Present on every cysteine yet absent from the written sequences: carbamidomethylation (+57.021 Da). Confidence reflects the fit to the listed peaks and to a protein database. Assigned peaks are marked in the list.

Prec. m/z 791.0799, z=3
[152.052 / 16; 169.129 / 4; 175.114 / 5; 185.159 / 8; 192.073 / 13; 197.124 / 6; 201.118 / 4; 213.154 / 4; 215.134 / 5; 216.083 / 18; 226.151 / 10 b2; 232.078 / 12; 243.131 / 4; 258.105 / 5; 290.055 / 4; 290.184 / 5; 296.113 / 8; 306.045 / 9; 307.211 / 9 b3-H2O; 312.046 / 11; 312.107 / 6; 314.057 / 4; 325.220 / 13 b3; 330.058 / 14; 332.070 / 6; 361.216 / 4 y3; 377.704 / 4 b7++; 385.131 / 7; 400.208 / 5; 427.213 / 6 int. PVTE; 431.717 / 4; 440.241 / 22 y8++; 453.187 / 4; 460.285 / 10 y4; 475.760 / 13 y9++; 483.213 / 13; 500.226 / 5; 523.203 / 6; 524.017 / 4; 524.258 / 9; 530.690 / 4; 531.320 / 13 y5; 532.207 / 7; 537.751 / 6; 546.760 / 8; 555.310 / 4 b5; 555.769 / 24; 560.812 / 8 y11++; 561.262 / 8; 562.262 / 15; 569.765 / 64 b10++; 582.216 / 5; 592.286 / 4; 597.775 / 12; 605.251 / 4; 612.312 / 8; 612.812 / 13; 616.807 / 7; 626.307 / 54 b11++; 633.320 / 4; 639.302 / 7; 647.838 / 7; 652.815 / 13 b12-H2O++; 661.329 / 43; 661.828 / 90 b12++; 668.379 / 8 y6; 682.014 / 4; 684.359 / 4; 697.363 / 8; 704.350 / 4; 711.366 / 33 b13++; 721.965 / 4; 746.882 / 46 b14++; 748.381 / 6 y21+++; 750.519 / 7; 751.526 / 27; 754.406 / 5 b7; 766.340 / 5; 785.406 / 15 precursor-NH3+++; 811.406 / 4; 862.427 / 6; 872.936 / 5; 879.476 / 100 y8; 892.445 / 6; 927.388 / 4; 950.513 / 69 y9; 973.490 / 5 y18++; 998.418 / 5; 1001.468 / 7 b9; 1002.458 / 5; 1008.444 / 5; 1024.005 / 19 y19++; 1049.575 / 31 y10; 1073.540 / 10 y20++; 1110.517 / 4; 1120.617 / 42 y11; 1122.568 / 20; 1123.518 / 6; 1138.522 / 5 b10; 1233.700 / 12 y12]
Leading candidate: KPVTEAQSCHLAVAPNHAVVSR
Certainty: 0.90
Close rivals: PKVTEAQSCHLAVAPNHAVVSR (confidence 0.05)
The peaks leave doubt about the order of one residue pair.
Modified residues: only the fixed ones | Monoisotopic mass: 2370.2226 Da | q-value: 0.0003 | Neutral mass: 2370.218 Da

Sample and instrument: Digestion was done with trypsin. The instrument used was impact II.